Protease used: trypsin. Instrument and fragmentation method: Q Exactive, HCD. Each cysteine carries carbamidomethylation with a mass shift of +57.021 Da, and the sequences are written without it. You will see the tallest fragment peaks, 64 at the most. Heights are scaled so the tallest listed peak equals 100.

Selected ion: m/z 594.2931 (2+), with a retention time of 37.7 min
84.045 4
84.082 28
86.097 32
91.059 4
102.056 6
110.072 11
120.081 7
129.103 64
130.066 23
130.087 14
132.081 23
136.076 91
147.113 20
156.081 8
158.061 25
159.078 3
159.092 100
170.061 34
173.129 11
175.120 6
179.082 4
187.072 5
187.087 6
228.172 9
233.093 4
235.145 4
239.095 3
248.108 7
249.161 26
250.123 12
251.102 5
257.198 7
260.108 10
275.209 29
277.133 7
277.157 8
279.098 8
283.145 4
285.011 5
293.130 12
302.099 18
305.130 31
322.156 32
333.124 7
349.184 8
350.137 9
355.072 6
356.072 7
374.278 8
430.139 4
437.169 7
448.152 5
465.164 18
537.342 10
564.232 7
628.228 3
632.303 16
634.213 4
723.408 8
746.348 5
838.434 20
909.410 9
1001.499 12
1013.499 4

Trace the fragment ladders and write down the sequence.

Precursor: m/z 594.2931; charge: 2+; neutral mass: 1186.572 Da.

y ions: C-terminus first, starting mass water plus a proton (19.018):
y1 147.113: +128.095 = K
y2 275.209: +128.096 = K
y3 374.278: +99.069 = V
y4 537.342: +163.064 = Y
y(n) 723.408: +186.066 = a gap, perhaps W, or A + D, or E + G
y(n) 838.434: +115.026 = D
y(n) 1001.499: +163.065 = Y
Delta mass, final y ion to intact peptide (MH+): 186.08 = W

Partial sequence: WYD<186.066>YVKK.

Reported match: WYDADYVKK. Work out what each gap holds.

186.066 Da is AD, whose residues add up to 186.064.
The peptide's calculated mass is 1186.566 Da.

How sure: 0.99
Fragment assignments: imm. K-NH3 (84.082); y1-H2O (129.103); y1-NH3 (130.087); imm. Y (136.076); y1 (147.113); imm. W (159.092); y2-H2O (257.198); y2 (275.209); DAD internal (302.099); a2 (322.156); YDA internal (350.137); y3 (374.278); YDAD internal (465.164); y4 (537.342); y6 (723.408); y7 (838.434); y8 (1001.499)
Likely also present: YIYNPADSSR/2 at m/z 593.28, with y1 (175.120); b2 (277.157); y3 (349.184); y6 (632.303); y7 (746.348); y8 (909.410)